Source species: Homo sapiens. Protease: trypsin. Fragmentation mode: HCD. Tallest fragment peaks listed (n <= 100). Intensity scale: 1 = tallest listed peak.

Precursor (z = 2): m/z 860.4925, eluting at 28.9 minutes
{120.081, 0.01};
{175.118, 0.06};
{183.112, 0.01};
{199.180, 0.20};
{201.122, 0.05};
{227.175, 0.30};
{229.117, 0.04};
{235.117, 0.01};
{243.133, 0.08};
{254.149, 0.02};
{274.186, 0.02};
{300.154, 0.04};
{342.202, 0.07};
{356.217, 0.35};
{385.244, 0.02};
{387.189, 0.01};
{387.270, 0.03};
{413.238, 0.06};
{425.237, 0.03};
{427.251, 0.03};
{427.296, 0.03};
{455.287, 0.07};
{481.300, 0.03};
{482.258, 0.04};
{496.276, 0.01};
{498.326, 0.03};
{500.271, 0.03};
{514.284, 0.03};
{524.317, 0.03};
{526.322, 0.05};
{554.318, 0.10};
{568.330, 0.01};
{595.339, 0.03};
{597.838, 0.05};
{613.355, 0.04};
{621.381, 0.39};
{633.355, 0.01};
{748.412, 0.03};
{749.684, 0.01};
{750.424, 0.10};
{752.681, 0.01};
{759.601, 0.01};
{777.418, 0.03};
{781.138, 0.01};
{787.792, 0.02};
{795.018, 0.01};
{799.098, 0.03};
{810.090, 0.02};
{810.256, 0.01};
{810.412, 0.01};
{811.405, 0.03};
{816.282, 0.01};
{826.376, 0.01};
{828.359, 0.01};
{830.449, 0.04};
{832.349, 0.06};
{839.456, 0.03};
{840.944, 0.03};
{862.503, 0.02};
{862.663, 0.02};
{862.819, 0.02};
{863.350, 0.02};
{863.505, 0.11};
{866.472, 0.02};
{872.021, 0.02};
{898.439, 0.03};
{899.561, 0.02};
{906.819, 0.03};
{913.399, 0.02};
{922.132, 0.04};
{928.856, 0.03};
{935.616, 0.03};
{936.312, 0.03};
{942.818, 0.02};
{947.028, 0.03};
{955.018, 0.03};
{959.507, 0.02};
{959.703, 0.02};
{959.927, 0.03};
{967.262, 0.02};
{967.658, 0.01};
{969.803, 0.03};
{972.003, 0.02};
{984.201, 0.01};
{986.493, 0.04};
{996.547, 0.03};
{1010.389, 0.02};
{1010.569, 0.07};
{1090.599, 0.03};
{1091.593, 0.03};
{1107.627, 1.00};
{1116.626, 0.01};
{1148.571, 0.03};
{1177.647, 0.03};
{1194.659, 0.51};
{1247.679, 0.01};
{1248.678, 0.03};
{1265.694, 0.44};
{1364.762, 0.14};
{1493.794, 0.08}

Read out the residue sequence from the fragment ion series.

The precursor's neutral mass is 1718.970 Da, given m/z 860.4925 and charge 2+.

The y ions, taken from the C-terminus, build up from water plus a proton (19.018):
y1 175.118: +156.100 = R
y2 274.186: +99.068 = V
y3 387.270: +113.084 = L/I
y5 621.381: +234.111 = a mass that would fit A + Y, or F + S, or H + P
y6 750.424: +129.043 = E
y7 863.505: +113.081 = L/I
y8 1010.569: +147.064 = F
y9 1107.627: +97.058 = P
y10 1194.659: +87.032 = S
y11 1265.694: +71.035 = A
y12 1364.762: +99.068 = V
y13 1493.794: +129.032 = perhaps E
Last y ion to MH+: 226.18 = perhaps L/I + L/I

From a start of one proton (1.007), the b ions read from the N-terminal end:
b2 227.175: +226.168 = perhaps L/I + L/I
b3 356.217: +129.042 = perhaps E
b4 455.287: +99.070 = V
b5 526.322: +71.035 = A
b6 613.355: +87.033 = S

Putting the steps together: [gap 226.168][gap 129.042]VASPFLE[gap 234.111]LVR. This is not a full sequence. Leu and Ile weigh the same, so both are written L.

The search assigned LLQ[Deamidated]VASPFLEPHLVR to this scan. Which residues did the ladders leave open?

Gap 226.168 -> LL (226.168)
Gap 129.042 -> Q[Deamidated] (129.043)
Gap 234.111 -> PH (234.112)
Total: 1718.972 Da calculated, 1718.970 Da from the precursor.

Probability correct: 99%
Ion assignments: 120.081 imm F; 175.118 y1+; 199.180 a2+; 201.122 int(Q[Deamidated]V-CO); 227.175 b2+; 229.117 int(Q[Deamidated]V); 235.117 int(PH); 243.133 int(LQ[Deamidated]); 274.186 y2+; 300.154 int(Q[Deamidated]VA); 342.202 int(LQ[Deamidated]V); 356.217 b3+; 387.189 int(Q[Deamidated]VAS); 387.270 y3+; 413.238 int(LQ[Deamidated]VA); 455.287 b4+; 498.326 a5+; 526.322 b5+; 554.318 y9++; 595.339 b6-H2O+; 597.838 y10++; 613.355 b6+; 621.381 y5+; 633.355 y11++; 750.424 y6+; 839.456 b8-H2O+; 863.505 y7+; 1010.569 y8+; 1090.599 y9-NH3+; 1107.627 y9+; 1194.659 y10+; 1247.679 y11-H2O+; 1248.678 y11-NH3+; 1265.694 y11+; 1364.762 y12+; 1493.794 y13+